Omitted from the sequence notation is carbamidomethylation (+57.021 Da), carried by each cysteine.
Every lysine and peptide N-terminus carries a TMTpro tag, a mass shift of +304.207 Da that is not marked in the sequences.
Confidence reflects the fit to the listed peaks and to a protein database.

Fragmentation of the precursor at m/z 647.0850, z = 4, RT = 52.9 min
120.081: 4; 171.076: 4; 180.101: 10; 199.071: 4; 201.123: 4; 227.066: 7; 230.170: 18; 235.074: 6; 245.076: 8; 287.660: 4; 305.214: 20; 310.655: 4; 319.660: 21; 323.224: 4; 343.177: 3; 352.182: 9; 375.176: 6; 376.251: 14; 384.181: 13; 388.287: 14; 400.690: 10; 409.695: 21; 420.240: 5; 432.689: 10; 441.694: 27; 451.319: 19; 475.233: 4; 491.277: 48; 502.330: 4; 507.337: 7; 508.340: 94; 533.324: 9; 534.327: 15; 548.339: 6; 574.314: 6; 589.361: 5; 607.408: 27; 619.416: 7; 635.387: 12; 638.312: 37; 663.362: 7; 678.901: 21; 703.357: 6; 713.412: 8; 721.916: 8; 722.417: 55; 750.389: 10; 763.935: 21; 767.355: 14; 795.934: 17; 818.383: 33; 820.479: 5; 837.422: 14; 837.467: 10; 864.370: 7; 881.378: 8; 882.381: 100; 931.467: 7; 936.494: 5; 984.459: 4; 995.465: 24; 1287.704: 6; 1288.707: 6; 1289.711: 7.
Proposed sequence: ADM[+15.9949]EDLM[+15.9949]SSKDDVGK, 0.99
Modifications: oxidation on M3 and oxidation on M7
Error: -2.8 ppm
Explained intensity: 68%
Bond coverage: 13 of 14
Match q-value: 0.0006
Source protein: Myosin-10 (MYH10, P35580)
Residues whose order the peaks leave open: none
Identified fragments:
| m/z | ion |
|---|---|
| 451.319 | y1 |
| 508.340 | y2 |
| 607.408 | y3 |
| 837.467 | y5 |
| 635.387 | y6^2 |
| 678.901 | y7^2 |
| 722.417 | y8^2 |
| 795.934 | y9^2 |
| 376.251 | b1 |
| 491.277 | b2 |
| 638.312 | b3 |
| 767.355 | b4 |
| 882.381 | b5 |
| 995.465 | b6 |
| 713.412 | y8-H2O^2 |
| 763.935 | y9-CH4SO^2 |
| 574.314 | b3-CH4SO |
| 703.357 | b4-CH4SO |
| 818.383 | b5-CH4SO |
| 864.370 | b5-H2O |
| 931.467 | b6-CH4SO |
| 227.066 | internal ED-H2O |
| 235.074 | internal M[+15.9949]S |
| 245.076 | internal ED |
| 548.339 | internal KD |
| 663.362 | internal KDD |
| 750.389 | internal SKDD |
| 305.214 | intact tag |

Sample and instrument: Sample origin: Homo sapiens. Proteins were cut into peptides with trypsin. Precursors were fragmented using HCD; instrument: Orbitrap Exploris 480.